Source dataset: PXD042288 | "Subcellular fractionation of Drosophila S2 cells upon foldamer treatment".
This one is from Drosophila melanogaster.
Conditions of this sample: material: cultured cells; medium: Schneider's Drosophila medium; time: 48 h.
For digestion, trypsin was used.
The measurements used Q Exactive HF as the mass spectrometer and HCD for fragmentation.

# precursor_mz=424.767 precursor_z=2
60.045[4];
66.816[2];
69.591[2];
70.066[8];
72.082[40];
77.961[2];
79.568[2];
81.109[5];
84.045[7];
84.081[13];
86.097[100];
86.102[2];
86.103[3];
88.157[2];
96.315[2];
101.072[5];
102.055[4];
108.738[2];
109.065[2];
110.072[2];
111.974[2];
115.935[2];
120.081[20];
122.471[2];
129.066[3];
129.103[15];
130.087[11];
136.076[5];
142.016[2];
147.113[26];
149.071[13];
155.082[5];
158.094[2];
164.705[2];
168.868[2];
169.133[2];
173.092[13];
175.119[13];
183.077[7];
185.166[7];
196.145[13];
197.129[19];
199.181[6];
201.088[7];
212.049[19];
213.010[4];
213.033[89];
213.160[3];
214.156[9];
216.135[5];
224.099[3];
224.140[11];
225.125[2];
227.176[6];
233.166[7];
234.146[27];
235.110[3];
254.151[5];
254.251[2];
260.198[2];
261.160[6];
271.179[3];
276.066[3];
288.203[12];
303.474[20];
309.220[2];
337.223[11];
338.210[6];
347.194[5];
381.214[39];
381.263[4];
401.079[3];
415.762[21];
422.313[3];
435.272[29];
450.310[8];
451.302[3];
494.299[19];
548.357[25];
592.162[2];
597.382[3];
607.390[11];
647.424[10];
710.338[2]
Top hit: QLLIFSK, probability 99%
Modified residues: none
Formula: C41H69N9O10
Monoisotopic mass: 847.5167 Da
Share of listed intensity explained: 42%
Source protein: Protein MON2 homolog (mon2, Q9VLT1)
Protein positions: 1304-1310
Protein's organism: Drosophila melanogaster
Observed mass: 847.519 Da
Order not shown by the fragments: Q1-L3
Assignments: immonium L/I at 86.097, y3 at 381.214, y2 at 234.146, y1 at 147.113, parent-H2O^2 at 415.762, immonium F at 120.081, y4 at 494.299, y1-H2O at 129.103, immonium K-NH3 at 84.081, y1-NH3 at 130.087, b2-H2O at 224.140, b3-H2O at 337.223, a2 at 214.156, b4-H2O at 450.310, immonium Q-NH3 at 84.045, b3-NH3 at 338.210, y2-H2O at 216.135, a1 at 101.072, immonium S at 60.045, b5-H2O at 597.382, b2-NH3 at 225.125